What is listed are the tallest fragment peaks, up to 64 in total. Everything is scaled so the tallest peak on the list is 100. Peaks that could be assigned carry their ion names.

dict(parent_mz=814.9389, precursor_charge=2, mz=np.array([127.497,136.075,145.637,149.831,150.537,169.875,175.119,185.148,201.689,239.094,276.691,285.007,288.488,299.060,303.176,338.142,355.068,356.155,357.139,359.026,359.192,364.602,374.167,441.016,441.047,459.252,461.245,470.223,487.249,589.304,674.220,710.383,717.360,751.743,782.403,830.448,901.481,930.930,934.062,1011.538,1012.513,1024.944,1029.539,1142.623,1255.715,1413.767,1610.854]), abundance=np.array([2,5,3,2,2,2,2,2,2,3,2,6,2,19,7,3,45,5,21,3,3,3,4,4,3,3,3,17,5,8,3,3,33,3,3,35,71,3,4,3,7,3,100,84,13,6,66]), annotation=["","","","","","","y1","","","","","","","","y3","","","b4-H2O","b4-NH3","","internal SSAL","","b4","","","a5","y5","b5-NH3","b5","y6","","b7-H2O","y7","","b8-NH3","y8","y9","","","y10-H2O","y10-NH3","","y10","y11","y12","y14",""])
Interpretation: QSSALLQALQQSAAGR
Confidence in the match: 99%
PTMs: none; Bond coverage: 11 of 15; Measured neutral mass: 1627.863 Da; Order not fixed by the main ion series: Q1-S2, S3-A4, S12-A13, A14-G15

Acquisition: The specimen is from Arabidopsis thaliana. Co-immunoprecipitation with anti-YFP beads coupled to shotgun proteomics was used to identify proteins bound to the plastid protein MKIP1 in Arabidopsis lines expressing MKIP1-YFP, with untransformed wild-type (Col-0) plants as controls. Three independent experiments with multiple replicate plants were analysed separately. The proteins had been digested by trypsin. The spectra were recorded on Q Exactive. Fragment m/z values are singly charged equivalents where a charge could be assigned, and as recorded otherwise.